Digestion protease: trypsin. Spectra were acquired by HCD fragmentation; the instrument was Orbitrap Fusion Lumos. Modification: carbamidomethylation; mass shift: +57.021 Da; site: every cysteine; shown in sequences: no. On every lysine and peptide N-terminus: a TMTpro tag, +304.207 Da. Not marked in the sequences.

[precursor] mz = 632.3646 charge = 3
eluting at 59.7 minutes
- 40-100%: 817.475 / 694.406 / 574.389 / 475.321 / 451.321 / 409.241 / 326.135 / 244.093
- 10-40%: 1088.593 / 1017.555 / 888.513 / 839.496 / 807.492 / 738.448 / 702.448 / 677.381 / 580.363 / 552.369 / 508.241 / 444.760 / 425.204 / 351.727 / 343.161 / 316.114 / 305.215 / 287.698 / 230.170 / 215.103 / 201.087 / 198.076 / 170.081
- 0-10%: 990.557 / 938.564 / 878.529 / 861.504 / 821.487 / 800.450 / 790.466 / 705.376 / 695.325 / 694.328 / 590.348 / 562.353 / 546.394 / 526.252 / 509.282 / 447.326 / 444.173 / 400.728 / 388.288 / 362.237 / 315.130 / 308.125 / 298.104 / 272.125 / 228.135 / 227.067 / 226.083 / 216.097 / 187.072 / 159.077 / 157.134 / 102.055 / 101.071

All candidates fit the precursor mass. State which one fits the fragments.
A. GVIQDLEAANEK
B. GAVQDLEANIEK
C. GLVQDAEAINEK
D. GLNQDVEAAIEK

Choice C, GLVQDAEAINEK. Matches among the b and y ions: 7 for A, 8 for B, 13 for C and 4 for D.

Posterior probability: 99%
Peak identities:
574.389 → b3
451.321 → y1
694.406 → y3
475.321 → b2
244.093 → int QD
817.475 → b5
702.448 → b4
580.363 → y2
1088.593 → b8
677.381 → y3-NH3
201.087 → int AE
1017.555 → b7
888.513 → b6
807.492 → y4
316.114 → int DAE
343.161 → int VQD
305.215 → intact tag
187.072 → int DA
362.237 → b1
562.353 → y2-H2O
878.529 → y5
228.135 → int VQ
159.077 → int DA-CO
101.071 → imm. Q
315.130 → int QDA
790.466 → y4-NH3
102.055 → imm. E
444.173 → int QDAE
447.326 → a2
546.394 → a3
861.504 → y5-NH3
272.125 → int AEA
216.097 → int QD-CO
800.450 → b5-NH3
298.104 → int DAE-H2O